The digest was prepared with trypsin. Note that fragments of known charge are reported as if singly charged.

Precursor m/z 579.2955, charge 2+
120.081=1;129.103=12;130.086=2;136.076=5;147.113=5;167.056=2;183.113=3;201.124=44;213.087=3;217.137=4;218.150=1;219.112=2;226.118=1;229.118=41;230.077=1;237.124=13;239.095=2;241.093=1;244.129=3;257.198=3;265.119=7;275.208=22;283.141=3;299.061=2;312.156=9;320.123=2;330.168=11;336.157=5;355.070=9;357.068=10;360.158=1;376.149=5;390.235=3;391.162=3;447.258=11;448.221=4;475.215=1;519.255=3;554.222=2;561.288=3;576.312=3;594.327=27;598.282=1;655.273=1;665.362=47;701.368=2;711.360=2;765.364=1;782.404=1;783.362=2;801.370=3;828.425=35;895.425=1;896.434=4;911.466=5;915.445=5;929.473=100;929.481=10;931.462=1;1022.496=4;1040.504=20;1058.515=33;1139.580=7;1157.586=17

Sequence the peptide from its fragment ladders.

The precursor has m/z 579.2955 and charge 2+, which gives a neutral mass of 1156.576 Da.

From the C-terminus, the y series, with water plus one proton (19.018) as its origin:
y1 147.113: +128.095 = K
y2 275.208: +128.095 = K
y3 390.235: +115.027 = D
y4 447.258: +57.023 = G
y5 594.327: +147.069 = F
y6 665.362: +71.035 = A
y7 828.425: +163.063 = Y
y8 929.473: +101.048 = T
y9 1058.515: +129.042 = E
Delta (MH+ - last y): 99.07 = V

b series from the N-terminal end, starting value H+ (1.007):
b2 229.118: +228.111 = maybe D + L/I, or E + V, or M + P; order not shown
b3 330.168: +101.050 = T

VETYAFGDKK, calculated mass 1156.576 Da, is the peptide that was matched.

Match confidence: secure, 99%
Peak assignments: imm. F at 120.081, y1-H2O at 129.103, y1-NH3 at 130.086, imm. Y at 136.076, y1 at 147.113, a2 at 201.124, internal AF at 219.112, b2 at 229.118, internal TY-CO at 237.124, internal DK at 244.129, y2-H2O at 257.198, internal TY at 265.119, y2 at 275.208, b3-H2O at 312.156, internal FGD at 320.123, b3 at 330.168, internal TYA at 336.157, y3 at 390.235, internal AFGD at 391.162, y4 at 447.258, internal FGDK at 448.221, b4-H2O at 475.215, y5-H2O at 576.312, y5 at 594.327, y6 at 665.362, y7 at 828.425, y8-H2O at 911.466, y8 at 929.473, y9-H2O at 1040.504, y9 at 1058.515, precursor at 1157.586